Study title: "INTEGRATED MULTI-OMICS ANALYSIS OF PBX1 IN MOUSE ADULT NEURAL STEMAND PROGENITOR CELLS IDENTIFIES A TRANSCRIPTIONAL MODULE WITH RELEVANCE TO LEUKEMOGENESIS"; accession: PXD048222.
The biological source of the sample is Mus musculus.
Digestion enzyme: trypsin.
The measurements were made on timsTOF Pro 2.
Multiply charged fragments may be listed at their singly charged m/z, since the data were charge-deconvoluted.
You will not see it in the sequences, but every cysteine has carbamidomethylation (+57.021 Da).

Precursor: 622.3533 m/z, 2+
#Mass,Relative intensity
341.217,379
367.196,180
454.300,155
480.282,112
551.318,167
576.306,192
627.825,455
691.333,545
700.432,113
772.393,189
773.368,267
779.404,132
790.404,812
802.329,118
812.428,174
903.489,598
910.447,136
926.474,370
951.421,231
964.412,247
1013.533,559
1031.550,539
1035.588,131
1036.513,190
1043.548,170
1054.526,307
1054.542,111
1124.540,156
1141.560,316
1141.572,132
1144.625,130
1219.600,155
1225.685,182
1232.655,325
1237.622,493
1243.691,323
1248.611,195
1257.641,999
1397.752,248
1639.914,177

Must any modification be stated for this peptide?
None.

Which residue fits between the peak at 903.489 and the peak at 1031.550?
It works out to 128.061, which fits glutamine (Q) (residue mass 128.059).

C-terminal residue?
R (arginine).

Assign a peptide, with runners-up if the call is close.
VLQIVDNTVSR, near certain, 99%

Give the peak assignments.
y7+ = 790.404, y8+ = 903.489, y9-H2O+ = 1013.533, y6+ = 691.333, y9+ = 1031.550, b3+ = 341.217, p+ = 1243.691, y7-NH3+ = 773.368, y5+ = 576.306, y7-H2O+ = 772.393, b4+ = 454.300, y10+ = 1144.625

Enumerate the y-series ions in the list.
y5, y6, y7, y8, y9 and y10.

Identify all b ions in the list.
b3 and b4.